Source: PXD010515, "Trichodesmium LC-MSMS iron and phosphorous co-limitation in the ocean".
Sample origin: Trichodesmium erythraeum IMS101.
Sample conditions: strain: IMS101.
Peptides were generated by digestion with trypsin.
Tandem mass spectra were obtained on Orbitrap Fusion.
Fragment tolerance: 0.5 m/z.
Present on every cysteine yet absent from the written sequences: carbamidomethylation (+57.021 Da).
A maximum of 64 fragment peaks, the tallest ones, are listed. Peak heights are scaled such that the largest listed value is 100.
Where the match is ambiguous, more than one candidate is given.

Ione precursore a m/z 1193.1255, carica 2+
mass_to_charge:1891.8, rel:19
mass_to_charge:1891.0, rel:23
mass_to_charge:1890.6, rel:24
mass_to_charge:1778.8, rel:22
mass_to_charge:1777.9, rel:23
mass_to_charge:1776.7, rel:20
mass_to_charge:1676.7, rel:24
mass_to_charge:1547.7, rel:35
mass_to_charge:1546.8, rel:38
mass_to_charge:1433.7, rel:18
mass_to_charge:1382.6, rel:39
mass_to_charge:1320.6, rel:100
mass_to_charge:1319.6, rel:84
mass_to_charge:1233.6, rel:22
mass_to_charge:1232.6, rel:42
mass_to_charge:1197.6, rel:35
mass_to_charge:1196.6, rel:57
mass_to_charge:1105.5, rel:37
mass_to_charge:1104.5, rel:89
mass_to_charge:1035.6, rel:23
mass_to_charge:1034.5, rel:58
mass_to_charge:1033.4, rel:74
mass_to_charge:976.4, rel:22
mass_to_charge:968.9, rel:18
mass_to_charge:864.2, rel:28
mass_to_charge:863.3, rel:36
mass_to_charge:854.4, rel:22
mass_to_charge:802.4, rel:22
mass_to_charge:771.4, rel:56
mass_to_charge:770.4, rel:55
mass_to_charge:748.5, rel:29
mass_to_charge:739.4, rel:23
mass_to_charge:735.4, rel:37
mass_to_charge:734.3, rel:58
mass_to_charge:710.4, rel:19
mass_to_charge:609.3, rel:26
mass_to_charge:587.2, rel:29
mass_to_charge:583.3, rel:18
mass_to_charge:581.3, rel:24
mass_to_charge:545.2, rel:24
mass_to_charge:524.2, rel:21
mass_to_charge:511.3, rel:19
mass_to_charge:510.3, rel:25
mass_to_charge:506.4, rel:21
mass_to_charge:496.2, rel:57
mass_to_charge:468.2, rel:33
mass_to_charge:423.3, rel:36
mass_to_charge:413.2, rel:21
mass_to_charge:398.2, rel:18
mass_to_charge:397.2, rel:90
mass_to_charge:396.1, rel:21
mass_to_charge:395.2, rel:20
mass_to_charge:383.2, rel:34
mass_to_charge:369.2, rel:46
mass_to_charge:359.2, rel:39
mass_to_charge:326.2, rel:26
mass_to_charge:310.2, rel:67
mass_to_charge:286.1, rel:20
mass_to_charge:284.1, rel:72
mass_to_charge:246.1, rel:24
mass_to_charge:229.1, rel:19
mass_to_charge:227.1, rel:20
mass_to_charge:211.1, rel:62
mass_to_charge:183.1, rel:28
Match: GEPLVLTENLSQAGLEFNNIAR
Match confidence: confident
Modifications: none
Formula: C104H169N29O35
Calculated monoisotopic mass: 2384.2336 Da
Intensity explained: 49%
Species: Trichodesmium erythraeum
Observed mass: 2384.236 Da
Order not fixed by the main ion series: G1-P3, N9-L10, A21-R22
Peak labels: y2 = 246.1, y3 = 359.2, y5 = 587.2, y6 = 734.3, y7 = 863.3, y8 = 976.4, y9 = 1033.4, y10 = 1104.5, y11 = 1232.6, y12 = 1319.6, y14 = 1546.8, y16 = 1776.7, b3 = 284.1, b4 = 397.2, b5 = 496.2, b6 = 609.3, b7 = 710.4, y2-NH3 = 229.1, a4 = 369.2, a5 = 468.2, a6 = 581.3, b4 M+1 = 398.2, y9 M+1 = 1034.5, y10 M+1 = 1105.5, y11 M+1 = 1233.6, y14 M+1 = 1547.7, y16 M+1 = 1777.9